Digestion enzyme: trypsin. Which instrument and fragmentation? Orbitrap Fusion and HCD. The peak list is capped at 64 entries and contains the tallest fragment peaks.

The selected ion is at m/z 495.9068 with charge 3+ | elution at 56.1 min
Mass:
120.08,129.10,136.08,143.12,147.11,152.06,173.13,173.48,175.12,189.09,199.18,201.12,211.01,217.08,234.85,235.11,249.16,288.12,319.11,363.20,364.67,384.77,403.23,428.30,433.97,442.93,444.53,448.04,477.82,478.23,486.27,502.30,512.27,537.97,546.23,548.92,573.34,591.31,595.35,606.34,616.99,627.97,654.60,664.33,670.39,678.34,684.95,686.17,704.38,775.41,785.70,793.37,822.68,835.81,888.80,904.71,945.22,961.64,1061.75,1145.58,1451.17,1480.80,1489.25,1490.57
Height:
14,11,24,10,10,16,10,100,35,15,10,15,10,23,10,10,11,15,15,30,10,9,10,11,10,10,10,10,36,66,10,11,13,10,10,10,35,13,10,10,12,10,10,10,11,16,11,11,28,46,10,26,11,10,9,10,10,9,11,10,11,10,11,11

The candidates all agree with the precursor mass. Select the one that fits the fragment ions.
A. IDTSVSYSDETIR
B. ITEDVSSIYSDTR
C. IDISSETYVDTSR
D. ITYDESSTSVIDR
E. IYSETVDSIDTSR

E; IYSETVDSIDTSR. Matched fragment ions of the b and y series: 1 for A, 2 for B, 3 for C, 3 for D and 6 for E.

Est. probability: 0.98
Peak labels: 136.08: immonium Y; 175.12: y(1)+; 249.16: a(2)+; 363.20: y(3)+; 478.23: y(4)+; 591.31: y(5)+; 678.34: y(6)+; 793.37: y(7)+